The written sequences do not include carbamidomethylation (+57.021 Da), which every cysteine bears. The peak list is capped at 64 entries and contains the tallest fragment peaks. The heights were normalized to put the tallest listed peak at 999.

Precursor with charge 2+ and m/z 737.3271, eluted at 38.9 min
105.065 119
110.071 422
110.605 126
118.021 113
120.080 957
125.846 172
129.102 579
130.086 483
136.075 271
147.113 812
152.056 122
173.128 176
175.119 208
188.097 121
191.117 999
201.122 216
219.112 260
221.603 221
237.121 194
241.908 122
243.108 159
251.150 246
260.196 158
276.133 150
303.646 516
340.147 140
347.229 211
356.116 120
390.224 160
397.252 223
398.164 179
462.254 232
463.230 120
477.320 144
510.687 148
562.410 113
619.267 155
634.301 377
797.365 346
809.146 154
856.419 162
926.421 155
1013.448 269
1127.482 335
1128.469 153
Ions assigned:
- 147.113: y1
- 260.196: y2
- 347.229: y3
- 462.254: y4
- 634.301: y6
- 797.365: y7
- 1013.448: y9
- 1127.482: y10
- 219.112: b2
- 129.102: y1-H2O
- 130.086: y1-NH3
- 619.267: y11-H2O 2+
- 191.117: a2
- 173.128: internal SI-CO
- 201.122: internal SI
- 243.108: internal QN
- 276.133: internal FQ
- 120.080: immonium F
- 136.075: immonium Y
Match: AFQNSEYGDDSIK
ID confidence: 0.99
Chemical formula: C63H92N16O25
Precursor error: -1.6 ppm
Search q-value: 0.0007
Protein match: PAX3- and PAX7-binding protein 1 (PAXBP1, Q9Y5B6)
Observed mass: 1472.640 Da
Residues the ladder does not order: A1-F2, S5-E6, G8-D9

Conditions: Organisms in this study: Caenorhabditis elegans and Homo sapiens. Digest: trypsin. MS instrument: Q Exactive HF | fragmentation: HCD.